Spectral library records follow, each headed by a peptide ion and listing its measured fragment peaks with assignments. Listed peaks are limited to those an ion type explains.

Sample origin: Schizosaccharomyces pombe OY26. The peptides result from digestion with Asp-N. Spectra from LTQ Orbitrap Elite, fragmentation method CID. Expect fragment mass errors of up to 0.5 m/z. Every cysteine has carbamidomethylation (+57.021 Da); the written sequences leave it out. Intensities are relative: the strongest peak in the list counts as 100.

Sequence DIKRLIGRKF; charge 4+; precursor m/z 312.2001
```text
x:120.1 y:41 ann:Imm-F
x:201.1 y:29 ann:a2
x:340.1 y:100 ann:y8^3+ or b3-17
x:361.2 y:28 ann:b6-18^2+ or b9^3+
x:367.1 y:71 ann:y6^2+
x:509.4 y:12 ann:y8^2+
```
Conf.: 99%